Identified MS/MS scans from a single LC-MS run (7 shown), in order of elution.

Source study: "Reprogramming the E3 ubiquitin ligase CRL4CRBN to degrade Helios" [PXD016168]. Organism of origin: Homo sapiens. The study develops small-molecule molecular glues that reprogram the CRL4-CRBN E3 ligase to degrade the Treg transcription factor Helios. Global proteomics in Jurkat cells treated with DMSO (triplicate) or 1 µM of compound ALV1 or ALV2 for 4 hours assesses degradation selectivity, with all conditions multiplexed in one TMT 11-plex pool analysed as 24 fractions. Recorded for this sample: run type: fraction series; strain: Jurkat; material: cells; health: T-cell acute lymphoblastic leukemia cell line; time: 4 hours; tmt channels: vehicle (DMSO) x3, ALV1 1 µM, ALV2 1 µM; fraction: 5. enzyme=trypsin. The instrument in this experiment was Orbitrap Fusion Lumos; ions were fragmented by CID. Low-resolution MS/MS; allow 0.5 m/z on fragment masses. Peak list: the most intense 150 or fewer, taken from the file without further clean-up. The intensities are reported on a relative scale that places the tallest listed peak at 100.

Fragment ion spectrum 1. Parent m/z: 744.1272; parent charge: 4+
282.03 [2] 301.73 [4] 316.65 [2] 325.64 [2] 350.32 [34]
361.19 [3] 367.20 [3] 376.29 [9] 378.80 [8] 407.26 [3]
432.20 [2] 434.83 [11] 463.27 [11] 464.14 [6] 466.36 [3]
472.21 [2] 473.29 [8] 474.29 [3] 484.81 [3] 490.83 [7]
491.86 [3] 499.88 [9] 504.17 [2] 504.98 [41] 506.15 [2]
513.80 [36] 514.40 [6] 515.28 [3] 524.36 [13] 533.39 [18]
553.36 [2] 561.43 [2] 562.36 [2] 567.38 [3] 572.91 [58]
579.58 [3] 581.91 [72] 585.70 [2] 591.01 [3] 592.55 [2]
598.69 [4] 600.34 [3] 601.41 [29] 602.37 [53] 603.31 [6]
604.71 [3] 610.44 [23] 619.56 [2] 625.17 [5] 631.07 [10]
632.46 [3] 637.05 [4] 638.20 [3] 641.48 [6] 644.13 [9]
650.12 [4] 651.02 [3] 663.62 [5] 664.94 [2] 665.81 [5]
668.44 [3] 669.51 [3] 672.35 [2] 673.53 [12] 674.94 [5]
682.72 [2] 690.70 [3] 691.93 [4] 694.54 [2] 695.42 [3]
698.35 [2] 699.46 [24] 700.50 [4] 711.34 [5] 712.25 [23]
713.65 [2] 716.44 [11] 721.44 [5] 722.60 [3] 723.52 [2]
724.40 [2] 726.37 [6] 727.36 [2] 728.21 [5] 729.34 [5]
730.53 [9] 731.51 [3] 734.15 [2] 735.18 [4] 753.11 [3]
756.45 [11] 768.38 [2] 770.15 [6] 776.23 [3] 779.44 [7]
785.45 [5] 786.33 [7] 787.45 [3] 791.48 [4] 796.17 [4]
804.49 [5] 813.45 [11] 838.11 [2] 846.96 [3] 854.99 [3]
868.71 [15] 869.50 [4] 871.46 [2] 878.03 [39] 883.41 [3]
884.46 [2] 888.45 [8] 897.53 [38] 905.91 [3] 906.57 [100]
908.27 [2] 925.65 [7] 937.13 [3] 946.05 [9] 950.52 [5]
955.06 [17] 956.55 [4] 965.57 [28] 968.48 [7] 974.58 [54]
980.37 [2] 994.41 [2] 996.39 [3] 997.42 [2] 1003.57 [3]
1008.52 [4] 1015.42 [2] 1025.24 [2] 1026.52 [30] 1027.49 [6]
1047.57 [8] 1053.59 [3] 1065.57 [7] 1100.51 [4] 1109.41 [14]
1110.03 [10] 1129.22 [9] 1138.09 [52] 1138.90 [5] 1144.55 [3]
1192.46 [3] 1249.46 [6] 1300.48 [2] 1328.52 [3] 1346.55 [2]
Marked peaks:
- 906.57: b16^2
- 974.58: y17^2
- 602.37: y3
- 1138.09: b21^2
- 878.03: b15^2
- 897.53: y15^2
- 513.80: b8^2
- 350.32: y4^2
- 1026.52: b8
- 965.57: y17-H2O^2
- 699.46: y4
- 610.44: y10^2
- 533.39: y8^2
- 955.06: b17^2
- 813.45: b14^2
- 756.45: y5
- 463.27: b7^2
- 434.83: b6^2
- 376.29: y1
- 1129.22: b21-H2O^2
- 946.05: b17-H2O^2
- 378.80: y5^2
- 1047.57: y8-H2O
- 968.48: y7
- 1065.57: y8
- 1027.49: b8 13C
- 603.31: y3 13C
- 950.52: y7-H2O
- 721.44: b5-H2O
- 1008.52: b8-H2O
- 700.50: y4 13C
- 846.96: y14^2
- 668.44: b4
- 367.20: b1
- 567.38: b3
- 466.36: b2
- 871.46: y6
Best match: (+229.16)-HVTTAEGTPGTTDQEGPPPDGPPEK(+229.16) (confidence 0.99)
Chemical formula: C122[13C]8H203N31[15N]2O46
Share of listed intensity explained: 51%
Bonds covered: 19 of 24
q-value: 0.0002
Neutral mass: 2972.480 Da

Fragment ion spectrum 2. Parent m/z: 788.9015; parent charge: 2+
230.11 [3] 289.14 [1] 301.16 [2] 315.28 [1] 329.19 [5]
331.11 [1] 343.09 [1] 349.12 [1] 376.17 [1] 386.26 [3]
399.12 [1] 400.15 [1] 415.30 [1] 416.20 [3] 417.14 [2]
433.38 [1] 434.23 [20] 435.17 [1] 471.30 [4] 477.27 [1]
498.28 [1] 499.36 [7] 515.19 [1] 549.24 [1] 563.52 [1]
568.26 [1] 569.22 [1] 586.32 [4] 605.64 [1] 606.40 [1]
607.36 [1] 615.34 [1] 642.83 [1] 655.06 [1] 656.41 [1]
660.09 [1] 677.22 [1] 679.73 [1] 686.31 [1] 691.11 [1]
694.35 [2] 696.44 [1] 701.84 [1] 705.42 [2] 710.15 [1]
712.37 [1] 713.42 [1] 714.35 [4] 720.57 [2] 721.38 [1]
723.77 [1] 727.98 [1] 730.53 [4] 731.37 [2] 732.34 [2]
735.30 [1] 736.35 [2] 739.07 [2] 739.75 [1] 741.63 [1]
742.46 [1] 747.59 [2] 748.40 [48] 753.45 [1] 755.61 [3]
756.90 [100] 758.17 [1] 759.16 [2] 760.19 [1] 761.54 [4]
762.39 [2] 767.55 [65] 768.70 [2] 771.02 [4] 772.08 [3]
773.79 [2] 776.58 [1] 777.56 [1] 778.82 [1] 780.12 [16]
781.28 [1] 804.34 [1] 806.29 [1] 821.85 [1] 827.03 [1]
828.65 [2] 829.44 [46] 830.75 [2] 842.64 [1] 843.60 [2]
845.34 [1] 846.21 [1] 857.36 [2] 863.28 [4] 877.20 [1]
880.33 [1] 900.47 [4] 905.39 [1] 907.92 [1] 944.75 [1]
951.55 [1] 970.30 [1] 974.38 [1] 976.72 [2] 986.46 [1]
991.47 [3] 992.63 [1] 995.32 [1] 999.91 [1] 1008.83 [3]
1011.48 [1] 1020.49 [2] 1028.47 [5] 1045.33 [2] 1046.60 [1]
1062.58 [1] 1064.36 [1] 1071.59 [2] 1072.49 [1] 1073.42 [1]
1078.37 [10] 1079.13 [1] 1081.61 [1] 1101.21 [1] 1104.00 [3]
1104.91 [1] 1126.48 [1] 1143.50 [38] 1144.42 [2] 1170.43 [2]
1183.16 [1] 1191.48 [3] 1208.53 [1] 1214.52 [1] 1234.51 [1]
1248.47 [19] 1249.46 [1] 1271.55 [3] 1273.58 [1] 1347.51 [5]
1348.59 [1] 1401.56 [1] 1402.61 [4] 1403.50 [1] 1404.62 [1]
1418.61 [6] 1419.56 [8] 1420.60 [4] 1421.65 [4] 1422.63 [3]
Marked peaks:
- 748.40: y6
- 829.44: b6
- 1143.50: b9
- 434.23: y3
- 1248.47: y11
- 780.12: parent-H2O^2
- 1078.37: y9
- 499.36: b3
- 329.19: b1
- 1028.47: b8
- 714.35: b5
- 900.47: b7
- 863.28: y7
- 586.32: b4
- 1402.61: b11
- 471.30: a3
- 1271.55: b10
- 1191.48: y10
- 386.26: b2
- 991.47: y8
- 416.20: y3-H2O
- 301.16: a1
- 1144.42: b9 13C
- 992.63: y8 13C
- 435.17: y3 13C
- 1249.46: y11 13C
- 1403.50: b11 13C
Best match: (+229.16)-VGLSQDAQDQMR (confidence 0.99)
Chemical formula: C61[13C]4H110N19[15N]O23S
Share of listed intensity explained: 43%
Bonds covered: 11 of 11
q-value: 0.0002
Neutral mass: 1575.788 Da

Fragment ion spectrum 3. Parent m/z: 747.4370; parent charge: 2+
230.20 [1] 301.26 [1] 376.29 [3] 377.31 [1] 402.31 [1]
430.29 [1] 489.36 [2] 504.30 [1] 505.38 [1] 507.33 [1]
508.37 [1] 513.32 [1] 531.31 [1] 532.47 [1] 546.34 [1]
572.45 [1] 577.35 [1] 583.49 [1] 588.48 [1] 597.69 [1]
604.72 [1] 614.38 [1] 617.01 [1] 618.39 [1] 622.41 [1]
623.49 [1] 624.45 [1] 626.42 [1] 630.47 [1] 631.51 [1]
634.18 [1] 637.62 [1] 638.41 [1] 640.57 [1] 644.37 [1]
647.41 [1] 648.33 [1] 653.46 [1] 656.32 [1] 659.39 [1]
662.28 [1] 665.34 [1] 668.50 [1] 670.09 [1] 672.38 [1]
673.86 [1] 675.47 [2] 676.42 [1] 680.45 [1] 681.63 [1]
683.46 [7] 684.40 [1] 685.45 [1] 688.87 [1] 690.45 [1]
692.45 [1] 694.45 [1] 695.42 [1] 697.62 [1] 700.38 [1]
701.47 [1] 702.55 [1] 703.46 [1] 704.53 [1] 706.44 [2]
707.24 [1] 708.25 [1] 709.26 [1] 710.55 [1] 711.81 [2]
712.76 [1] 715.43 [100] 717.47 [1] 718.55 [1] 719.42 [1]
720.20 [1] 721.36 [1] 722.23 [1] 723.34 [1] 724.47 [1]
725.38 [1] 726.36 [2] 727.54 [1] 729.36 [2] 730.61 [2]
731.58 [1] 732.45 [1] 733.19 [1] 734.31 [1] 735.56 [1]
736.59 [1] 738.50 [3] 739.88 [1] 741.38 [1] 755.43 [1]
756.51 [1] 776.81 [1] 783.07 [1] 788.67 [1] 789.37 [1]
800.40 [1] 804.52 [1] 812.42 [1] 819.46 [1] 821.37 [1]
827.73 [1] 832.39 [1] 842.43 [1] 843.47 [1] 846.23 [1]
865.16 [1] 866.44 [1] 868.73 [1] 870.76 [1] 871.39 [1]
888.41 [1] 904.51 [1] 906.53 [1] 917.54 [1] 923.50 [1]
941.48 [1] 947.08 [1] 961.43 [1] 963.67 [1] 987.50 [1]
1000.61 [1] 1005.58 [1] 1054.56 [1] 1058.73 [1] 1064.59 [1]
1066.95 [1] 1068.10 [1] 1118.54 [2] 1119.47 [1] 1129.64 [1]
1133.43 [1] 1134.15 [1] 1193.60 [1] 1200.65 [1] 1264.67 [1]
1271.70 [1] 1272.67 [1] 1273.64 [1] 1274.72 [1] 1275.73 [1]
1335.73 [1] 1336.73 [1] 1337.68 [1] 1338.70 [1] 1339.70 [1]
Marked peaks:
- 738.50: parent-H2O^2
- 376.29: y1
- 489.36: y2
- 675.47: y4
- 676.42: y4 13C
- 377.31: y1 13C
Best match: (+229.16)-AEM(+15.99)LESVIK(+229.16) (confidence 0.90)
Chemical formula: C60[13C]8H118N12[15N]2O20S
Share of listed intensity explained: 6%
Bonds covered: 3 of 8
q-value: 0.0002
Neutral mass: 1492.859 Da

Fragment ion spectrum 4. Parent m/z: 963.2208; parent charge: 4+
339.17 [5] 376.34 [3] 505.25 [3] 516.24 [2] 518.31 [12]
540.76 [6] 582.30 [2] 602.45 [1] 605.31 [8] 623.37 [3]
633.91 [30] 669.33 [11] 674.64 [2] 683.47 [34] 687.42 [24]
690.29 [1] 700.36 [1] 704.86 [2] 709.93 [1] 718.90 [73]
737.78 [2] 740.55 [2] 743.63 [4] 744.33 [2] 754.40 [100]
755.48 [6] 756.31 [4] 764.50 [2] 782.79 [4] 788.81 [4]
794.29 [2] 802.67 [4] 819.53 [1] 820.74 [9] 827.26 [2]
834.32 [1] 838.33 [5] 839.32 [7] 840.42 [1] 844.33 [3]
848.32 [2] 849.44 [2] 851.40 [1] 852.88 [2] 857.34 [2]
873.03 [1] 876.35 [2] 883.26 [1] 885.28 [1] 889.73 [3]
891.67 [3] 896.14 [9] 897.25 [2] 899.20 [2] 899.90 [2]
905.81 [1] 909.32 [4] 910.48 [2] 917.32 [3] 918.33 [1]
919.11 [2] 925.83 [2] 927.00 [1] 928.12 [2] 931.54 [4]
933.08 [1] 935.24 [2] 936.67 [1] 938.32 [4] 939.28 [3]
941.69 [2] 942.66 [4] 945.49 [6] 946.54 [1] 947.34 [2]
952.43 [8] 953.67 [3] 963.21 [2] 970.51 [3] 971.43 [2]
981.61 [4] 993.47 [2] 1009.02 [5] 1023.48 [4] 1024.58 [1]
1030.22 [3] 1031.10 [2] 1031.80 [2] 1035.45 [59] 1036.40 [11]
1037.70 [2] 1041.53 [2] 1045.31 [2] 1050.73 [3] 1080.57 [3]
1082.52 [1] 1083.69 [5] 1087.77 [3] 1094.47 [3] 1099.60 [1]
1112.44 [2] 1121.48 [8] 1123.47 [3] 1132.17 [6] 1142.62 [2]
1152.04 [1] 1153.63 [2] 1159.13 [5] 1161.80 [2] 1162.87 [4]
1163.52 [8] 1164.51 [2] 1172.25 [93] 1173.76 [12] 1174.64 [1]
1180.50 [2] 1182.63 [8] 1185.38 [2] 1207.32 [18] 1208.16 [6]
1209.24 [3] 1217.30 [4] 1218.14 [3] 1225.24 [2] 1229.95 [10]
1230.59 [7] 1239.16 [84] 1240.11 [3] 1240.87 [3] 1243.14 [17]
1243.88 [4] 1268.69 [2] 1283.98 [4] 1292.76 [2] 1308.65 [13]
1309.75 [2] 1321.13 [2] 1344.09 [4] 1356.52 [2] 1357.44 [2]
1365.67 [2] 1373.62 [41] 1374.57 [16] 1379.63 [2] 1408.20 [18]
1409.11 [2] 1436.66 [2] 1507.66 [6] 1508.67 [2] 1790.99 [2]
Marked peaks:
- 754.40: b12^2
- 1172.25: y22^2
- 1239.16: b21^2
- 718.90: b11^2
- 1035.45: y10
- 1373.62: y13
- 683.47: b10^2
- 633.91: b9^2
- 687.42: y13^2
- 1207.32: y23^2
- 1408.20: b24^2
- 1243.14: y24^2
- 1374.57: y13 13C
- 1173.76: b20-H2O^2
- 518.31: y10^2
- 1036.40: y10 13C
- 1229.95: b21-H2O^2
- 896.14: b15^2
- 1163.52: y11
- 1182.63: b20^2
- 1507.66: b12
- 1132.17: b19^2
- 1009.02: b17^2
- 339.17: a1
- 1344.09: b23^2
- 938.32: y9
- 1080.57: b7
- 623.37: b3
- 1436.66: b11
- 1292.76: y25^2
- 764.50: y7
- 1164.51: y11 13C
- 1508.67: b12 13C
Best match: (+229.16)-HQQEQEAEGVAAPADPEM(+15.99)VTLPLQPSSTM(+15.99)GQVGR (confidence 0.99)
Chemical formula: C158[13C]4H262N45[15N]O58S2
Share of listed intensity explained: 68%
Bonds covered: 15 of 33
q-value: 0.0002
Neutral mass: 3848.854 Da

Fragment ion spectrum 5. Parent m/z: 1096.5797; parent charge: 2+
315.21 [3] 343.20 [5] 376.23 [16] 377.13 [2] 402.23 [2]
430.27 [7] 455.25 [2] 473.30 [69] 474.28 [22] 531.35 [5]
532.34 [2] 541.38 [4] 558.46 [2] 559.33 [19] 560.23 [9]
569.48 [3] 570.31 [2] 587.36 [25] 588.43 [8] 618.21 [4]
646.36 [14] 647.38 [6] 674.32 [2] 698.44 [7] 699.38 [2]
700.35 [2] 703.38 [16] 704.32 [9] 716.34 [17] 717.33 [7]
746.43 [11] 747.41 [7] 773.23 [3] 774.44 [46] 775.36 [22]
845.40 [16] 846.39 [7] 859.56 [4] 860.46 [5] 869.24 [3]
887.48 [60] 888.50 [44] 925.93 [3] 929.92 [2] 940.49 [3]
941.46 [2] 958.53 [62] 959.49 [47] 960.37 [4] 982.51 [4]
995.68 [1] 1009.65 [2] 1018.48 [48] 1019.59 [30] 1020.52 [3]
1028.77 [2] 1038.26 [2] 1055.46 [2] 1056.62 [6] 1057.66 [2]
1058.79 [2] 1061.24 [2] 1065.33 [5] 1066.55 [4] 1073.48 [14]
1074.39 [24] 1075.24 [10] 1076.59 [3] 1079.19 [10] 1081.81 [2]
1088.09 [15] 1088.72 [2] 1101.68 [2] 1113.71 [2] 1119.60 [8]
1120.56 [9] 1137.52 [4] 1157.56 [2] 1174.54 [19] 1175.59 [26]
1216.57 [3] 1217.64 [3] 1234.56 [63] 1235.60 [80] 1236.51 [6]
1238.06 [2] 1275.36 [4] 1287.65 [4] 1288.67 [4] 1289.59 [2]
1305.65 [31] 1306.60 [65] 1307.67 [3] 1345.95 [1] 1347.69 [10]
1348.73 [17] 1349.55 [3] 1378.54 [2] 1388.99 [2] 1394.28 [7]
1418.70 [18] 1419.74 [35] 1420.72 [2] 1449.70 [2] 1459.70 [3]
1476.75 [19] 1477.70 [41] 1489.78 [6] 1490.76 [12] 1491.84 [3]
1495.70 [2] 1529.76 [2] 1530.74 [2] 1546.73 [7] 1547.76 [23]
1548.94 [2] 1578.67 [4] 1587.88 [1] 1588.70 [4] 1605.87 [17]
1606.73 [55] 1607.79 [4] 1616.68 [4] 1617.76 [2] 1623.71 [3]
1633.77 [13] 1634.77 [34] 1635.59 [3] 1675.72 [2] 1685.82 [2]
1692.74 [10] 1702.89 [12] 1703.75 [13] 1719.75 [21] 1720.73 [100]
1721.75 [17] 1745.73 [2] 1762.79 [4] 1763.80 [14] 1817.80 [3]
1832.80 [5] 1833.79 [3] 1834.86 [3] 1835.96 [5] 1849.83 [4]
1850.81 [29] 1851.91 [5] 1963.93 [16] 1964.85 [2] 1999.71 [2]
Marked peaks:
- 473.30: y2
- 1234.56: b10
- 958.53: y6
- 887.48: b7
- 1018.48: b8
- 959.49: y6 13C
- 774.44: b6
- 1305.65: y9
- 1019.59: b8 13C
- 587.36: y3
- 474.28: y2 13C
- 775.36: b6 13C
- 1719.75: b14
- 559.33: b3
- 1174.54: y8
- 1476.75: b12
- 1418.70: y10
- 716.34: y4
- 1605.87: b13
- 845.40: y5
- 703.38: b5
- 376.23: y1
- 1073.48: y7
- 646.36: b4
- 1633.77: y13
- 746.43: a6
- 1347.69: b11
- 560.23: b3 13C
- 704.32: b5 13C
- 588.43: y3 13C
- 1119.60: b9
- 1546.73: y12
- 846.39: y5 13C
- 430.27: b2
- 698.44: y4-H2O
- 717.33: y4 13C
- 1489.78: y11
- 647.38: b4 13C
- 343.20: b1
- 531.35: a3
- 1832.80: y15-NH3
- 1288.67: y9-NH3
- 541.38: b3-H2O
- 1849.83: y15
- 859.56: a7
- 1762.79: y14
- 1287.65: y9-H2O
- 315.21: a1
- 1216.57: b10-H2O
- 1833.79: y15-NH3 13C
- 940.49: y6-H2O
- 1101.68: b9-H2O
- 1529.76: y12-NH3
- 1745.73: y14-NH3
- 1055.46: y7-H2O
- 455.25: y2-H2O
- 1530.74: y12-NH3 13C
- 402.23: a2
- 377.13: y1 13C
- 1289.59: y9-NH3 13C
Best match: (+229.16)-LSESGAIMTDLEENPK(+229.16) (confidence 0.99)
Chemical formula: C88[13C]8H160N20[15N]2O33S
Share of listed intensity explained: 50%
Bonds covered: 15 of 15
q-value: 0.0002
Neutral mass: 2191.145 Da

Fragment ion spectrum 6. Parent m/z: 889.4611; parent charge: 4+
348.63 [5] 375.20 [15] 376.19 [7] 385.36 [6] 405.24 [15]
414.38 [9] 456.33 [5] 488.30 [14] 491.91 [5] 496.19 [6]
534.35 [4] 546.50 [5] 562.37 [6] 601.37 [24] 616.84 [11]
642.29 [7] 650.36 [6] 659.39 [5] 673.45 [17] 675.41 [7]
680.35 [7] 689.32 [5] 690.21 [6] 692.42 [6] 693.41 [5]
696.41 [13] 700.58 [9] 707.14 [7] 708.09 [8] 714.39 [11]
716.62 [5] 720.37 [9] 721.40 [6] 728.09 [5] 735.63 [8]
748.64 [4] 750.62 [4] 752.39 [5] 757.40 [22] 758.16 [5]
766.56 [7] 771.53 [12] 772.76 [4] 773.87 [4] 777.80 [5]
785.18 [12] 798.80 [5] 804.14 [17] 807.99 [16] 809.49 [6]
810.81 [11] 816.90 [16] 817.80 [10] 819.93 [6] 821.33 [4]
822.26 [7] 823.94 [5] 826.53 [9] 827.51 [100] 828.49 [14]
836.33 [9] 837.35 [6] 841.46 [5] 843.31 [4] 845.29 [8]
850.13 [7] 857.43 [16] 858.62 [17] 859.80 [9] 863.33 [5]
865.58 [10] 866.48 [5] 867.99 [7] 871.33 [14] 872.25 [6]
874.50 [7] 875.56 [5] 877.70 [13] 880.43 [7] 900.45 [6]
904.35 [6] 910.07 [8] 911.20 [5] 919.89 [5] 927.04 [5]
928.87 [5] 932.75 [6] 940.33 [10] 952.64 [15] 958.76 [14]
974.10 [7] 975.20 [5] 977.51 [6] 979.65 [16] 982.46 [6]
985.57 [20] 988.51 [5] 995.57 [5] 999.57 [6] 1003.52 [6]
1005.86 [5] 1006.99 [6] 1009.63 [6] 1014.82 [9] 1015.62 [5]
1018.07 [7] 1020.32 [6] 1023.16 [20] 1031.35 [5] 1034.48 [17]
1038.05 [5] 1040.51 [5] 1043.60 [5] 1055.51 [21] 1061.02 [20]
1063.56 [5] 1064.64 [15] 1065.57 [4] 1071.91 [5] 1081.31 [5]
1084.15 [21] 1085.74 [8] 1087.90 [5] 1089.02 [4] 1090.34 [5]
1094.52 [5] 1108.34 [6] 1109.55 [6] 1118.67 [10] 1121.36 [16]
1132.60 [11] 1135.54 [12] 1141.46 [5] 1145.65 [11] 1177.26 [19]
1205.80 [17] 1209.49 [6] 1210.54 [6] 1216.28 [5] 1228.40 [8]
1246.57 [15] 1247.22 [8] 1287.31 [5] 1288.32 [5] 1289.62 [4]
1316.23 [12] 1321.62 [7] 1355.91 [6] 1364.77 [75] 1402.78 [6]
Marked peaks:
- 827.51: b6
- 1364.77: y26^2
- 601.37: y5
- 375.20: y3
- 828.49: b6 13C
- 488.30: y4
- 696.41: b5-H2O
- 1316.23: y25^2
- 771.53: y7
- 714.39: b5
- 1118.67: b9
- 700.58: y6
- 414.38: b2 or b6^2
- 1085.74: y10
- 900.45: y8
Best match: (+229.16)-ALAQTLPPPTAAGESNSVTC(+57.02)NC(+57.02)GQEAVLLTVR (confidence 0.99)
Chemical formula: C147[13C]4H253N42[15N]O51S2
Share of listed intensity explained: 23%
Bonds covered: 11 of 31
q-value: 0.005
Neutral mass: 3553.815 Da

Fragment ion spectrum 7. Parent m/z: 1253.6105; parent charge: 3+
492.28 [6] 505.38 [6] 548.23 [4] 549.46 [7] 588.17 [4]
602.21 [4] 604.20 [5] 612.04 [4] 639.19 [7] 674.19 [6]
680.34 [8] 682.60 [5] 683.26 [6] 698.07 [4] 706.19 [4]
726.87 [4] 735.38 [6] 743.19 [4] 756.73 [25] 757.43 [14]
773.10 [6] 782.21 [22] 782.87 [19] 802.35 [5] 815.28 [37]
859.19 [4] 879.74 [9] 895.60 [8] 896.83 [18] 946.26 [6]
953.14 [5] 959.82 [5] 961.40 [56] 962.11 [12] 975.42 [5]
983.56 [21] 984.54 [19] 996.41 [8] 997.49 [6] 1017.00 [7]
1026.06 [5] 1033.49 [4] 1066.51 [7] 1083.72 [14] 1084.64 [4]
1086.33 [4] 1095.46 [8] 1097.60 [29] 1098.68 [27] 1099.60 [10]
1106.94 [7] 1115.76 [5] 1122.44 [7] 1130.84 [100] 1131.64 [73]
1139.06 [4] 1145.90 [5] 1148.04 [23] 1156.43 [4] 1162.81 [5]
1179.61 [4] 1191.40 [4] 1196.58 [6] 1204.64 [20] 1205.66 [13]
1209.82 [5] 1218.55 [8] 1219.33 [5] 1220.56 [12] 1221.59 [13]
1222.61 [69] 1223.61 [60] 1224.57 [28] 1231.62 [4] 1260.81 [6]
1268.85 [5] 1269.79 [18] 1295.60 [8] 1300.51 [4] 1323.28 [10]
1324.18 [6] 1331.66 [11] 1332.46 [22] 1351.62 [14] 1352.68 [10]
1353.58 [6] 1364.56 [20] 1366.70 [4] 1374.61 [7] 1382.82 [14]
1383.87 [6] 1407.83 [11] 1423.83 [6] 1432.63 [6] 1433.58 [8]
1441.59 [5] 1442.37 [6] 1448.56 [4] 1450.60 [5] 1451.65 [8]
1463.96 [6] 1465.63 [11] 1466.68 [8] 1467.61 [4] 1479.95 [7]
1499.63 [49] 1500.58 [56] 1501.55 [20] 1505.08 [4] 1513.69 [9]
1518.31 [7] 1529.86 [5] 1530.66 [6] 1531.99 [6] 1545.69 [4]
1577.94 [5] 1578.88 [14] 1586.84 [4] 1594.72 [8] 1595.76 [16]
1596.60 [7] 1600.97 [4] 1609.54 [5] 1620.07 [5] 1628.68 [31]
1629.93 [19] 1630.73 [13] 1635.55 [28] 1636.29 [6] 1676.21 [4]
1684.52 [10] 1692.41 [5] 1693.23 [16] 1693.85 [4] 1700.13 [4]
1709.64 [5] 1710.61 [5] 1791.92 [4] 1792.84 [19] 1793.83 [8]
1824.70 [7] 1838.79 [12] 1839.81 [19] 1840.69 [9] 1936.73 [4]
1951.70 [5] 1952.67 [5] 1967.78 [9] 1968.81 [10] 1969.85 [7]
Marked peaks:
- 1222.61: y8
- 1223.61: y8 13C
- 815.28: b13^2
- 1628.68: b13
- 1097.60: b8
- 1148.04: b19^2
- 983.56: b7
- 1204.64: b20^2 or y8-H2O
- 896.83: b14^2
- 1382.82: b11
- 1351.62: y9
- 1331.66: y21^2
- 1465.63: y10
- 1352.68: y9 13C
- 1968.81: y15 13C
- 1967.78: y15
- 680.34: b4
- 1466.68: y10 13C
- 1594.72: y11
- 996.41: y6
- 1295.60: b10
- 1383.87: b11 13C
- 735.38: y4
- 505.38: y2
- 1530.66: b12 13C
- 997.49: y6 13C
- 1710.61: y12 13C
- 1529.86: b12
- 1709.64: y12
- 1791.92: b14
Best match: (+229.16)-LTVHGFVNPTSFVYGSNDENEPETC(+57.02)MVEK(+229.16) (confidence 0.99)
Chemical formula: C159[13C]8H254N38[15N]2O54S2
Share of listed intensity explained: 27%
Bonds covered: 16 of 28
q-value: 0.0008
Neutral mass: 3757.810 Da